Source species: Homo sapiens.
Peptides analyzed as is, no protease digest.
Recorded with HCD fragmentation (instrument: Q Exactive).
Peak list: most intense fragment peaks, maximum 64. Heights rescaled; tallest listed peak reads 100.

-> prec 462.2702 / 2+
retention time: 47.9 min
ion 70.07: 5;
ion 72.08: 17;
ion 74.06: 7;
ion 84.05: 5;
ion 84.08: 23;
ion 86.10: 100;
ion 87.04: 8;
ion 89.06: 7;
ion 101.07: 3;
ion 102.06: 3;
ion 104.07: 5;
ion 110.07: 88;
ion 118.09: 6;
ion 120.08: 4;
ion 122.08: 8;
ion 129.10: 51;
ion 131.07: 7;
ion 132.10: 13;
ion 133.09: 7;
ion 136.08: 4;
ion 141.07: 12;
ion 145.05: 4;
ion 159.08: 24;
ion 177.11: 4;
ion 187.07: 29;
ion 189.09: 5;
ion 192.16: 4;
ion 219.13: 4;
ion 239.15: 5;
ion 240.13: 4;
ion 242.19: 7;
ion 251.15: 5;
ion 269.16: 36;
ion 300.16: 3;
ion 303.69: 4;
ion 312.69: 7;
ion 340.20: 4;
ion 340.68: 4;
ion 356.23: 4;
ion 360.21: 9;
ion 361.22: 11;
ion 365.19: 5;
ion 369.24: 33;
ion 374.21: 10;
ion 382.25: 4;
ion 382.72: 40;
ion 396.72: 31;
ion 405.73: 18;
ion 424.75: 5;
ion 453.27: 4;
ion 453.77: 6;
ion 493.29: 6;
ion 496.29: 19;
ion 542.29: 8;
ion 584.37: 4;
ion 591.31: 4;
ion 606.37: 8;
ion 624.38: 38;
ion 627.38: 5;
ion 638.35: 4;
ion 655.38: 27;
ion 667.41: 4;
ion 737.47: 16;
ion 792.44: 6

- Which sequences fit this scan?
  GEIKNIHL
Probability: 99%
Alternative assignments: n/a

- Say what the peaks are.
  - 84.05: imm E-H2O
- 84.08: imm K-NH3
- 86.10: imm L/I
- 102.06: imm E
- 110.07: imm H
- 132.10: y1
- 159.08: a2
- 187.07: b2
- 240.13: y4-NH3(2+)
- 242.19: IK internal
- 251.15: y2-H2O
- 269.16: y2
- 300.16: b3
- 312.69: y5(2+)
- 356.23: IKN internal
- 365.19: NIH internal
- 369.24: y6(2+)
- 382.25: y3
- 396.72: b7(2+)
- 424.75: y7-H2O(2+)
- 453.27: prec-H2O(2+)
- 493.29: KNIH internal
- 496.29: y4
- 542.29: b5
- 624.38: y5
- 627.38: a6
- 638.35: b6-NH3
- 655.38: b6
- 737.47: y6
- 792.44: b7